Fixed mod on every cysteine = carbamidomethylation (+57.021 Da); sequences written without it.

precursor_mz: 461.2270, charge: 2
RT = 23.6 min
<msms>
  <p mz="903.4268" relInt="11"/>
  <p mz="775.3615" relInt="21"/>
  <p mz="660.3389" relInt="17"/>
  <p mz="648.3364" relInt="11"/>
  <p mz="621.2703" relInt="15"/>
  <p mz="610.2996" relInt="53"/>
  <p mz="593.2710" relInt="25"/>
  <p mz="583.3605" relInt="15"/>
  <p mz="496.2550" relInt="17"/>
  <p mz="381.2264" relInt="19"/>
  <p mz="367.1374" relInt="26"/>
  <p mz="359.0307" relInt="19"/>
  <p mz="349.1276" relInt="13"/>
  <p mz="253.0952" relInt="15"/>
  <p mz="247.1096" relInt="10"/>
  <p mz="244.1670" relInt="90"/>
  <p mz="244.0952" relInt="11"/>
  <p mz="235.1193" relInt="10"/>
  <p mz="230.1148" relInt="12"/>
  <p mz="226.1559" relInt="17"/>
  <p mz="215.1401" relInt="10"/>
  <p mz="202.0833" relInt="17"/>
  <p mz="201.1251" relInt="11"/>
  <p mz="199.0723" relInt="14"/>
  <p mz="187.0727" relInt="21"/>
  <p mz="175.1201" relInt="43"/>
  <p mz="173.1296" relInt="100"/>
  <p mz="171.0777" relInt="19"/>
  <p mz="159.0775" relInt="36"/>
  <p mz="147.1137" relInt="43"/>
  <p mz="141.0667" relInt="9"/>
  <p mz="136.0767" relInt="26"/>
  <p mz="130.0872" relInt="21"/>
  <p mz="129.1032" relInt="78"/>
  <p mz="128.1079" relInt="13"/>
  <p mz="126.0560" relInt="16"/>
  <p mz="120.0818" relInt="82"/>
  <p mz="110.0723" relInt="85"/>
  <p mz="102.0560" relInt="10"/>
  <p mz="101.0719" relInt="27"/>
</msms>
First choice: [Gln->pyro-Glu]-QSINDHPK (99%)
Formula: C39H60N12O14
Backbone bonds with an ion: 6 of 7
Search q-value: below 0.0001
Protein match: Ras-related protein RSR1 (RSR1, P52498)
Taxon: Candida albicans
Measured neutral mass: 920.439 Da
Residues the ladder does not order: Q1-S2
Interpreted peaks: 101.0719 Imm-Q; 110.0723 Imm-H; 129.1032 y1-H2O; 130.0872 y1-NH3; 147.1137 y1; 171.0777 a2; 199.0723 b2; 226.1559 y2-H2O; 244.1670 y2; 367.1374 NDH internal; 381.2264 y3; 496.2550 y4; 593.2710 y5-NH3; 610.2996 y5

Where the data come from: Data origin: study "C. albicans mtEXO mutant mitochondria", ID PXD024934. The specimen is from Candida albicans. The sample: material: isolated mitochondria; extract: FASP trypsin digest. Digestion of the proteins employed trypsin. Run on LTQ Orbitrap Elite, fragmented with HCD.